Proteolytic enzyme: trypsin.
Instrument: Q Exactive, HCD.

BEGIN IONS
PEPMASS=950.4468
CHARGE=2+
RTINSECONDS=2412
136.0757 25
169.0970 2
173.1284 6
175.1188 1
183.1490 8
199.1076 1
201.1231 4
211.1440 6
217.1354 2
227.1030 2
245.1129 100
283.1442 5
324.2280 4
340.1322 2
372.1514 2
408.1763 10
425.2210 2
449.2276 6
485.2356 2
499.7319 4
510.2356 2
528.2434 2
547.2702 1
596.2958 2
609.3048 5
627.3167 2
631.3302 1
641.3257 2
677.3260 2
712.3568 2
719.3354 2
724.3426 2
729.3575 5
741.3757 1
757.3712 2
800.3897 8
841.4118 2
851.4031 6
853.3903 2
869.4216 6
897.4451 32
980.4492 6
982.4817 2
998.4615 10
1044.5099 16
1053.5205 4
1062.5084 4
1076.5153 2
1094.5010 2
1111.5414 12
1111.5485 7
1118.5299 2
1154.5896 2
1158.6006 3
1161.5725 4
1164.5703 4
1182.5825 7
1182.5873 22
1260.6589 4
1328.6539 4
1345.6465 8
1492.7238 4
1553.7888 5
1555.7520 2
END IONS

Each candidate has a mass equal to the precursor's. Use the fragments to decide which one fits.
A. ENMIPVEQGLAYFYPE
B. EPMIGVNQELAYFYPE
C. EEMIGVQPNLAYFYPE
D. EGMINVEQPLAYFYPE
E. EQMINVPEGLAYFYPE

B, which is EPMIGVNQELAYFYPE. Matched b and y fragment ions: 7 for A, 11 for B, 7 for C, 7 for D and 7 for E.

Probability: 99%
Fragment annotation: {"y2": 245.11, "imm Y": 136.08, "y3": 408.18, "b9": 998.46, "b12": 1345.65, "b10": 1111.55, "b11": 1182.58, "b9-H2O": 980.45, "b8": 869.42, "b8-H2O": 851.40, "b6-H2O": 609.30, "b11-H2O": 1164.57, "b13": 1492.72, "b5-H2O": 510.24, "b2": 227.10, "b6": 627.32, "b5": 528.24, "a11": 1154.59, "internal NQE": 372.15, "internal NQEL": 485.24, "b3-H2O": 340.13, "a2": 199.11}